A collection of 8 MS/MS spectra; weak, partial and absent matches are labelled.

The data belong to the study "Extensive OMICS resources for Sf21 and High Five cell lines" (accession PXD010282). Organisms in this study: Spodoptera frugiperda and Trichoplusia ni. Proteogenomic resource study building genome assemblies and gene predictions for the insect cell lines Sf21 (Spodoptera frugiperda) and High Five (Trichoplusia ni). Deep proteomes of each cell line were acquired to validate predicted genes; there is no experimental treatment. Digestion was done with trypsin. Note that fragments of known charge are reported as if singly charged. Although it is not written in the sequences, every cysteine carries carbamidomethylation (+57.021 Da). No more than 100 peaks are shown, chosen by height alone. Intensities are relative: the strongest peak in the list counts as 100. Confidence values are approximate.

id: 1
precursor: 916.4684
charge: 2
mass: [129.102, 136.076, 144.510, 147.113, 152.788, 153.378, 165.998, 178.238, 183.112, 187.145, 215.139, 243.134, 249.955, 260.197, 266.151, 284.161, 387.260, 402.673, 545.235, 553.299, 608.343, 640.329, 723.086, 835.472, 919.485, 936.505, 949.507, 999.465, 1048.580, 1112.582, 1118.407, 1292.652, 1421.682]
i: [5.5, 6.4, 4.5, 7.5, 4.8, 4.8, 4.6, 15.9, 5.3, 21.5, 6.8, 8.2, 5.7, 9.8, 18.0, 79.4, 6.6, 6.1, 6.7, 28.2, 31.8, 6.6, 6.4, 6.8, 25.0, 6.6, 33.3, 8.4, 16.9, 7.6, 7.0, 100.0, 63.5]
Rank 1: no peptide assigned

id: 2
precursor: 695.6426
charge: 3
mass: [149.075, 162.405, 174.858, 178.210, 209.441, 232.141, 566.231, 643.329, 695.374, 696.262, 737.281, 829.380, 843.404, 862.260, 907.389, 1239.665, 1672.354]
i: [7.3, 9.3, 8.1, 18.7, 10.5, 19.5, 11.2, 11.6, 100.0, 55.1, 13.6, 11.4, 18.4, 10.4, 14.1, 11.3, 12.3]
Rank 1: no reliable match

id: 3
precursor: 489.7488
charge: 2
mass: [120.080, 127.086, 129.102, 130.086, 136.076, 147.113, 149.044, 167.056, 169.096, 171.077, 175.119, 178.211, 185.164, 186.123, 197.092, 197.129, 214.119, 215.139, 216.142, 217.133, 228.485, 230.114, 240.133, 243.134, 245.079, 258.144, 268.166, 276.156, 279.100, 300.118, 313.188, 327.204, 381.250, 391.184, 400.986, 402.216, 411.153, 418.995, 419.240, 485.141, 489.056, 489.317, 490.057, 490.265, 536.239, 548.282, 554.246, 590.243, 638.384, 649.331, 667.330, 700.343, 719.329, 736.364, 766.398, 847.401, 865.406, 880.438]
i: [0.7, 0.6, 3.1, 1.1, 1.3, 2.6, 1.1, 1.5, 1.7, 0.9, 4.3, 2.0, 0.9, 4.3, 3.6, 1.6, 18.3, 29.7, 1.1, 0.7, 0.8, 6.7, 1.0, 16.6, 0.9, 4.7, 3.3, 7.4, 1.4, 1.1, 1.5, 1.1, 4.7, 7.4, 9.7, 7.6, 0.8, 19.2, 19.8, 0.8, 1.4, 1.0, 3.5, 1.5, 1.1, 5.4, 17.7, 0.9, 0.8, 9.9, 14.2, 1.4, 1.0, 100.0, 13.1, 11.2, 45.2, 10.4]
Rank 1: IESTEPFR (prob. 98%)
Peak labels:
* 120.08 = immonium F
* 175.12 = y(1)
* 215.14 = a(2)
* 216.14 = a(2) M+1
* 243.13 = b(2)
* 402.22 = y(3)-NH3
* 419.24 = y(3)
* 548.28 = y(4)
* 649.33 = y(5)
* 736.36 = y(6)
* 847.40 = y(7)-H2O
* 865.41 = y(7)

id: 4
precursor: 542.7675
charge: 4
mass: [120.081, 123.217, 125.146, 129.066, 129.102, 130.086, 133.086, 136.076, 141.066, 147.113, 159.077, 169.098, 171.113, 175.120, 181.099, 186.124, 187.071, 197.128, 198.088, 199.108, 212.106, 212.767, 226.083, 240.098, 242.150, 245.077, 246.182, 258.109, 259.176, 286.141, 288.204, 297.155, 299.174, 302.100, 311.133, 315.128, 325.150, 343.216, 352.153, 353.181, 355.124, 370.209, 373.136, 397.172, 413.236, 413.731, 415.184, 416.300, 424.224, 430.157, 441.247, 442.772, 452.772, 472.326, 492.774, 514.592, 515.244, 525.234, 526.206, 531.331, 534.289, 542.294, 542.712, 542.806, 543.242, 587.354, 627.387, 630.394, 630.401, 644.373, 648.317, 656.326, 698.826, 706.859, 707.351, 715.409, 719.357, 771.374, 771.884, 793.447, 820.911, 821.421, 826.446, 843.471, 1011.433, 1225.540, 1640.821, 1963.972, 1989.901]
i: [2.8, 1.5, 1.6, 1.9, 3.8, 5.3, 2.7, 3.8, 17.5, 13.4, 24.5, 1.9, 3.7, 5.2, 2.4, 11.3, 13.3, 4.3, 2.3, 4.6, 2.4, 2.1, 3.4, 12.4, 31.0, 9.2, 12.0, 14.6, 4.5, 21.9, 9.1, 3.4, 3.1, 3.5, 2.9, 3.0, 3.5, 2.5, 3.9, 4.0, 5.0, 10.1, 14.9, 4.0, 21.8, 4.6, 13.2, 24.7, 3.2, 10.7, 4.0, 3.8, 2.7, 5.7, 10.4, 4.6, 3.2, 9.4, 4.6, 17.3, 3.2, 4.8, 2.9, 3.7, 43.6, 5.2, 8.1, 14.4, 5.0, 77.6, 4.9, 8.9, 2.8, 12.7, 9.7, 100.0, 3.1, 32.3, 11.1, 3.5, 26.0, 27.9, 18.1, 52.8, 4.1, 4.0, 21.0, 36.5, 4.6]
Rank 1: unknown

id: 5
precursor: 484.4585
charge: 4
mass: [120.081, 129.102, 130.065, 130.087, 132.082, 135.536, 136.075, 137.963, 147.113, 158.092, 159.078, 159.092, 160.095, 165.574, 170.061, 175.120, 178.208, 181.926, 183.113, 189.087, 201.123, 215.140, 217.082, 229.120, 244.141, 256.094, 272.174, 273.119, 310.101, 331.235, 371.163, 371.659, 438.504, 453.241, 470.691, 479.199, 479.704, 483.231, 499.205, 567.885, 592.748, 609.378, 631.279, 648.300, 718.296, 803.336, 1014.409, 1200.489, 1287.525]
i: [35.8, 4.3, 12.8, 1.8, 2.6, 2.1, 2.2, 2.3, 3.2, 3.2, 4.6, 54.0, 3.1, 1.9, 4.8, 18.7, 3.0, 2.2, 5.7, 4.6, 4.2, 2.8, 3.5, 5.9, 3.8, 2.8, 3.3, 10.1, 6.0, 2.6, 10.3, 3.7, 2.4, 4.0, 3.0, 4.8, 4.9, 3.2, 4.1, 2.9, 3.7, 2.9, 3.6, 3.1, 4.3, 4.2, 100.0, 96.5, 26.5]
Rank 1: no reliable match

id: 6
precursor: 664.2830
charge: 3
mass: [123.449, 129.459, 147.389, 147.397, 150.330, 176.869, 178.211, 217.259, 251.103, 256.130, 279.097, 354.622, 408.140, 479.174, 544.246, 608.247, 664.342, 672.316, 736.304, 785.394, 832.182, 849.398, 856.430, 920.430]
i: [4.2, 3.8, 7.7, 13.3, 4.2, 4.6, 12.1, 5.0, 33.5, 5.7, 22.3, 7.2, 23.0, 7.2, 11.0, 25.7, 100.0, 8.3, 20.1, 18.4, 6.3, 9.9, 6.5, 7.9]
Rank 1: none found

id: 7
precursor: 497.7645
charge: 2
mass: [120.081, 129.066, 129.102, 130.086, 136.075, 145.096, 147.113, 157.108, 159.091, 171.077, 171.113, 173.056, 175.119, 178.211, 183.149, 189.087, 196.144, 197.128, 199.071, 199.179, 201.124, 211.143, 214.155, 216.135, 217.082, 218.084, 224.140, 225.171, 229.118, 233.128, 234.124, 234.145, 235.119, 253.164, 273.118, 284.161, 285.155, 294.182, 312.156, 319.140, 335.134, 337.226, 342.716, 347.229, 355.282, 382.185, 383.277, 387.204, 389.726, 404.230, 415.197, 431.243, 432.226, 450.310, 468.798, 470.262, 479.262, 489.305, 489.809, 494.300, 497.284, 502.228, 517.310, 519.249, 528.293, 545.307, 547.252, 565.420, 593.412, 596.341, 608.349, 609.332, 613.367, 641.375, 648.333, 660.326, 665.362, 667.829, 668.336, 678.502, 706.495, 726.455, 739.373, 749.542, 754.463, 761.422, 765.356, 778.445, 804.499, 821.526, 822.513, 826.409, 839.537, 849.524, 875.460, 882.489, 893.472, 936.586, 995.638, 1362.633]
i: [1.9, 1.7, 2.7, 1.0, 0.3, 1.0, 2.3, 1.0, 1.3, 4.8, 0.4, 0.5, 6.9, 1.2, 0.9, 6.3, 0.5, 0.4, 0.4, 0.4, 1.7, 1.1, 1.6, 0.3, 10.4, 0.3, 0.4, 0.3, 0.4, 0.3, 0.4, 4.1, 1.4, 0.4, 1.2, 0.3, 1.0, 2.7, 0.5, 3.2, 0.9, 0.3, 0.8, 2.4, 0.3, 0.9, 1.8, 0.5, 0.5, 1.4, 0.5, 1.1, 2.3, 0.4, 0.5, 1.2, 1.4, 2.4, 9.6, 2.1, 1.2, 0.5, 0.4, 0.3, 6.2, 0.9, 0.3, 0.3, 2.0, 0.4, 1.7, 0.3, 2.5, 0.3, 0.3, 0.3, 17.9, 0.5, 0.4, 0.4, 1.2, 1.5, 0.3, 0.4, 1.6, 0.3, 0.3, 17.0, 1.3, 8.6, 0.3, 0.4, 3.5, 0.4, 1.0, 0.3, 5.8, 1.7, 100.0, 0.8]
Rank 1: TDLGNFLSK (prob. 99%)
Peak labels:
* 120.08 = immonium F
* 129.10 = y(1)-H2O
* 130.09 = y(1)-NH3
* 147.11 = y(1)
* 189.09 = a(2)
* 199.07 = b(2)-H2O
* 216.14 = y(2)-H2O
* 217.08 = b(2)
* 218.08 = b(2) M+1
* 234.15 = y(2)
* 285.16 = int(LGN)
* 312.16 = b(3)-H2O
* 319.14 = int(GNF)
* 347.23 = y(3)
* 389.73 = y(7)²⁺
* 432.23 = int(LGNF)
* 494.30 = y(4)
* 648.33 = y(6)-NH3
* 665.36 = y(6)
* 761.42 = y(7)-NH3
* 778.45 = y(7)
* 875.46 = y(8)-H2O
* 893.47 = y(8)

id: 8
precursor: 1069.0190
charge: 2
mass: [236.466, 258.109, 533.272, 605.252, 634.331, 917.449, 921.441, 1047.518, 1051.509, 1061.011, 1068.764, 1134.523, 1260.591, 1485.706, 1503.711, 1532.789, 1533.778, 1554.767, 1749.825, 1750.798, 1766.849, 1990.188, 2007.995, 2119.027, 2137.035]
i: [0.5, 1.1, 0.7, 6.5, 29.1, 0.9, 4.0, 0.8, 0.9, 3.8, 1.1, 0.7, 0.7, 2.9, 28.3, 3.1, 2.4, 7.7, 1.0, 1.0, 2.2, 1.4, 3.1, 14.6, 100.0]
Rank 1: no reliable match